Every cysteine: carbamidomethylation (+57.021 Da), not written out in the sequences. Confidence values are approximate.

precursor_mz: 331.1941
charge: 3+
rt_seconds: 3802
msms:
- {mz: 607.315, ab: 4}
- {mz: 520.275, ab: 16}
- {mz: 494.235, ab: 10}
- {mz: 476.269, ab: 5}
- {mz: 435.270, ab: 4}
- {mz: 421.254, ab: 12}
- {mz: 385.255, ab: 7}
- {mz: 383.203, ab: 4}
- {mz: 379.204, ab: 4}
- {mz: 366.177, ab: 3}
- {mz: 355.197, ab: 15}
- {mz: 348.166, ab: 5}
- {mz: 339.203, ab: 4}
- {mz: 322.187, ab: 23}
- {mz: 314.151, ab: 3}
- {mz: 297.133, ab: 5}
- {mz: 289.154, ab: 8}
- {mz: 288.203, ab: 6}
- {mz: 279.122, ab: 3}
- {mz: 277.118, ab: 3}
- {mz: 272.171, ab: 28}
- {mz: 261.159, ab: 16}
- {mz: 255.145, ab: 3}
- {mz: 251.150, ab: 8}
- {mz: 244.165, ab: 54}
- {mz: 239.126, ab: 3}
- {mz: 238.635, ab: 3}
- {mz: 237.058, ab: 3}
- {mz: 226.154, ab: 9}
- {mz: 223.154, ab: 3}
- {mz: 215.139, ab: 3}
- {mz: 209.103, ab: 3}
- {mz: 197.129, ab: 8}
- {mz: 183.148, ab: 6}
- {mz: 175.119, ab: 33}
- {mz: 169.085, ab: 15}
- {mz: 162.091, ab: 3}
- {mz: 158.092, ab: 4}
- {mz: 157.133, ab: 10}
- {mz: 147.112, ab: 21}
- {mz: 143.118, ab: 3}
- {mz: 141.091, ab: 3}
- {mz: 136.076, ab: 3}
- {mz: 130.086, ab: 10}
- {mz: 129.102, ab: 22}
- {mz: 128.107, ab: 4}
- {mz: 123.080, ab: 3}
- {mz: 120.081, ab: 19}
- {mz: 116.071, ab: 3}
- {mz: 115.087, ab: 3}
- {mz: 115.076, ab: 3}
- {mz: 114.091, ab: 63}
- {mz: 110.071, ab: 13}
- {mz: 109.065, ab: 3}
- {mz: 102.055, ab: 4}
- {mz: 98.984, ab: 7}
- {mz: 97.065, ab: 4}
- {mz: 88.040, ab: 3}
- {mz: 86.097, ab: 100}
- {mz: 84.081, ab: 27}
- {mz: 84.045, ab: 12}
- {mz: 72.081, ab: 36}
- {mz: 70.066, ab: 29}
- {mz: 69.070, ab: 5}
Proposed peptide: HLDQIIPR
Probability correct: 98%
Lower-ranked matches: none in contention
Mods: none
Molecular formula: C44H74N14O12
Calculated monoisotopic mass: 990.5611 Da
Precursor error: -0.6 ppm
Matched intensity: 35%
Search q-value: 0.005
Organism: Mus musculus
Interpreted peaks: 70.066 [immonium P]; 84.045 [immonium Q-NH3]; 86.097 [immonium L/I]; 88.040 [immonium D]; 110.071 [immonium H]; 158.092 [y1-NH3]; 175.119 [y1]; 223.154 [a2]; 251.150 [b2]; 255.145 [y2-NH3]; 272.171 [y2]; 348.166 [b3-H2O]; 366.177 [b3]; 385.255 [y3]; 494.235 [b4]; 607.315 [b5]

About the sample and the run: Source organism: Mus musculus. Sample conditions: material: whole brain lysate immunoprecipitate; treatment: anti-Gαo IP, GTPγS; dose: 100 µM nucleotide; extract: gel plug in-gel tryptic digest. Protease: trypsin. The peptides were measured on Q Exactive Plus.